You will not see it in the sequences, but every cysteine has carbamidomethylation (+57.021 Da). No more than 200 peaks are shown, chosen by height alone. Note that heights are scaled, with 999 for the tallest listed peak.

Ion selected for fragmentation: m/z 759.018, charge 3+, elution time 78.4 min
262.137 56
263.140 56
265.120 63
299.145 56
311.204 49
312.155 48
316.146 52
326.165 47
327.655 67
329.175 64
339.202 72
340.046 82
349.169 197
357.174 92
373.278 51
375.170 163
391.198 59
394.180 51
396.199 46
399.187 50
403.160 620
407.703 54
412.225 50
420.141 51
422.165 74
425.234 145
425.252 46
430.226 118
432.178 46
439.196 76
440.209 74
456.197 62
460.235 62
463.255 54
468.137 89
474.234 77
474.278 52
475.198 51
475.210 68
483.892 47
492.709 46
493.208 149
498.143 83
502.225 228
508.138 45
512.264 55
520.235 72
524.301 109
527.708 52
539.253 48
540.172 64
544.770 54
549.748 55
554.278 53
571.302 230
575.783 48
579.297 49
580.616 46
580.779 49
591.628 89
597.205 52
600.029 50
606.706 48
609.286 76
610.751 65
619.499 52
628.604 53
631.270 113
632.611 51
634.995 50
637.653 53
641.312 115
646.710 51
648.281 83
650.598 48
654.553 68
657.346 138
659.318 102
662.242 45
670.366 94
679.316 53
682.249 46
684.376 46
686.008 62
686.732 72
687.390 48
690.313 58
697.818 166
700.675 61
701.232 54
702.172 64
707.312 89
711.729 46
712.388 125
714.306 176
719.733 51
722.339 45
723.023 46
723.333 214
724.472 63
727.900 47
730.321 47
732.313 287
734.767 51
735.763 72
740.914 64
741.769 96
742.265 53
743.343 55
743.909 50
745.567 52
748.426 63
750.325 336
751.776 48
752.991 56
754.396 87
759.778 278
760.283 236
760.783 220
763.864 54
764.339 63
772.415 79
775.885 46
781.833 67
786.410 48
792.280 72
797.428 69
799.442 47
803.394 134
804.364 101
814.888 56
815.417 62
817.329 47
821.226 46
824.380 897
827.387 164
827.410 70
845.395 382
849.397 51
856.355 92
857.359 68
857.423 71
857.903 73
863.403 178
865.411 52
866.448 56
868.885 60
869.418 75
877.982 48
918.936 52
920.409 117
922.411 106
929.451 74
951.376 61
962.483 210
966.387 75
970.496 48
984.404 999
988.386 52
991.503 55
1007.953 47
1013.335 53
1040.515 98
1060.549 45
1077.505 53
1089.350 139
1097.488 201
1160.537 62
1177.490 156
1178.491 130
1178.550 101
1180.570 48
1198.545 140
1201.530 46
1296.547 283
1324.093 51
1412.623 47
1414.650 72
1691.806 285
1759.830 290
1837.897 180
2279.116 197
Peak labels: 262.137 -> y2; 316.146 -> int. VDT; 349.169 -> y3; 357.174 -> int. QVE; 403.160 -> b3-H2O; 492.709 -> y8++; 502.225 -> b4-H2O; 520.235 -> b4; 609.286 -> y5; 631.270 -> b5-H2O; 648.281 -> y11-H2O++; 697.818 -> y12-H2O++; 723.333 -> y6; 732.313 -> b6-H2O; 750.325 -> b6; 824.380 -> y7; 845.395 -> b7-H2O; 863.403 -> b7; 918.936 -> y16-H2O++; 920.409 -> y8-CH4SO; 962.483 -> b8; 966.387 -> y8-H2O; 984.404 -> y8; 1077.505 -> b9; 1097.488 -> y9; 1160.537 -> b10-H2O; 1178.550 -> b10; 1198.545 -> y10; 1296.547 -> y11-NH3; 1412.623 -> y12; 1691.806 -> y15-CH4SO
Candidate: EYQVETIVDTLCTNM[Oxidation]LSDK - high
Modifications: oxidation on M15 | Elemental formula: C95H155N23O37S2 | Calculated mass: 2274.0396 Da | Matched intensity: 37% | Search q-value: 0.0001 | Protein: Cullin-associated NEDD8-dissociated protein 1 (CAND1, A7MBJ5) | Organism: Bos taurus

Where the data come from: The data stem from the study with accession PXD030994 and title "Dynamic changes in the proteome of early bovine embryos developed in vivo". The sample was obtained from Bos taurus. Experimental condition: strain: Holstein (donor dams); material: pooled embryos; setting: developed in vivo; time: blastocyst. Proteolysis: trypsin. The peptides were measured on timsTOF Pro.